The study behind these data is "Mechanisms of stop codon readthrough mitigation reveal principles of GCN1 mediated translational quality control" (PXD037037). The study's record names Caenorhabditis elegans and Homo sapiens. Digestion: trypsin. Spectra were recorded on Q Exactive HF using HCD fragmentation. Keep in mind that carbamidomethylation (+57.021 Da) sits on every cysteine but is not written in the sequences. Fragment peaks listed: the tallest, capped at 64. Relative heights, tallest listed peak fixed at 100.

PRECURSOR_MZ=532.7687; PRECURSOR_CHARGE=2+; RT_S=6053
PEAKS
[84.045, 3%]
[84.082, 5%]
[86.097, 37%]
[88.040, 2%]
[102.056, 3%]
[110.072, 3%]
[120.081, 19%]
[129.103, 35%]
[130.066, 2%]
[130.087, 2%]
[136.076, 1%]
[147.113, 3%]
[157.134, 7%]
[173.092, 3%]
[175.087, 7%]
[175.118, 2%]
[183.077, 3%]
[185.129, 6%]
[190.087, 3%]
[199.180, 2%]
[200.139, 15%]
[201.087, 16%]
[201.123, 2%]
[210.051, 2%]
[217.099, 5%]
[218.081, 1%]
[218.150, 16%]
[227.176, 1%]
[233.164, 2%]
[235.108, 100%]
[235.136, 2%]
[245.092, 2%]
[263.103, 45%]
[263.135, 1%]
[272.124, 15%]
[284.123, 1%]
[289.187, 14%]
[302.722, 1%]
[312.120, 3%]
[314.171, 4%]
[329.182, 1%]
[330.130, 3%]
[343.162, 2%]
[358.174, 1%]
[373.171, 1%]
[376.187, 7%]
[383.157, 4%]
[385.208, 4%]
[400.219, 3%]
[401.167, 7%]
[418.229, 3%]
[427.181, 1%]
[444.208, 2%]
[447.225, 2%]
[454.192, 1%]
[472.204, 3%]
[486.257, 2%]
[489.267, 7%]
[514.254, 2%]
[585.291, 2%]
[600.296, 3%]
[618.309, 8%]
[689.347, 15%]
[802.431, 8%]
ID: DFLAEAEAKA, 99%
Modified residues: none
Molecular formula: C47H73N11O17
Monoisotopic mass: 1063.5186 Da
Mass error: +4.0 ppm
Bonds covered: 7 of 9
Protein match: Large ribosomal subunit protein uL3 (rpl-3, P50880)
Residues: 392-401
Measured neutral mass: 1063.523 Da
Peak identities: 235.11: a2, 263.10: b2, 86.10: immonium L/I, 120.08: immonium F, 201.09: internal AE, 218.15: y2, 200.14: y2-H2O, 272.12: internal AEA, 689.35: y7, 289.19: y3, 802.43: y8, 618.31: y6, 401.17: internal AEAE, 489.27: y5, 157.13: internal LA-CO, 376.19: b3, 185.13: internal LA, 84.08: immonium K-NH3, 385.21: internal LAEA, 314.17: internal LAE, 330.13: internal EAE, 102.06: immonium E, 418.23: y4, 312.12: internal EAE-H2O, 183.08: internal AE-H2O, 400.22: y4-H2O, 173.09: internal AE-CO, 600.30: y6-H2O, 84.05: immonium E-H2O, 88.04: a1, 245.09: b2-H2O, 201.12: y2-NH3, 447.23: b4, 358.17: b3-H2O, 329.18: internal EAK